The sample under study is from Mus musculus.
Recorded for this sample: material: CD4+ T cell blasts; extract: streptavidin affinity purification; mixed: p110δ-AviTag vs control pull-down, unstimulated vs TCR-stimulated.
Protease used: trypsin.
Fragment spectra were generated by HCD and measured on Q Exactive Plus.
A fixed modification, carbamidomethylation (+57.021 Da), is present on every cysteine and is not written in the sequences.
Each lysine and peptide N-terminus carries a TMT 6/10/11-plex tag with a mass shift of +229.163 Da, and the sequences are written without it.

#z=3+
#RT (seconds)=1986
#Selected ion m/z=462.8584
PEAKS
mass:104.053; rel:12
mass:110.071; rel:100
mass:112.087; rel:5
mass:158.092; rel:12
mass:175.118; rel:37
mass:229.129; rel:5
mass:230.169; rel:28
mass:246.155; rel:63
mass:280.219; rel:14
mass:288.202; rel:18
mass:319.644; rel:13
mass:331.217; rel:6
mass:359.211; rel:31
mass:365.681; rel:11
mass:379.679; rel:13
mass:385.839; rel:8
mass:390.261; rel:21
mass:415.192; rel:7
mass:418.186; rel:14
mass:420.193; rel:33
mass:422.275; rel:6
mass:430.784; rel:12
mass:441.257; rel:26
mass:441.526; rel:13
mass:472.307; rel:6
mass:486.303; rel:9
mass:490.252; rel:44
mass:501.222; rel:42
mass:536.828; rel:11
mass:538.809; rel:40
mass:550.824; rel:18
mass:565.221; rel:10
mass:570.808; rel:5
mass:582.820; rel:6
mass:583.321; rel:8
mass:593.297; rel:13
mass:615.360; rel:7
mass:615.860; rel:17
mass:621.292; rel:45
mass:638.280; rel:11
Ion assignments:
y1 +R 175.12
b1 +E 359.21
b2 +M 490.25
b3 +M 621.29
b4²⁺ +H 379.68
y1-NH3 158.09
y3-CH4SO 418.19
y4-CH4SO 565.22
a1 331.22
a3 593.30
precursor-CH4SO³⁺ 441.53
imm(M) 104.05
imm(H) 110.07
imm(R-NH3) 112.09
whole tag 230.17
Matches:
  EMMHM(ox)CM(ox)R (confidence 99%)
Modified residues: oxidation on M5 and oxidation on M7
Error: -3.7 ppm
Cleavages seen: 5 of 7
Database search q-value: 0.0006
Observed mass: 1385.553 Da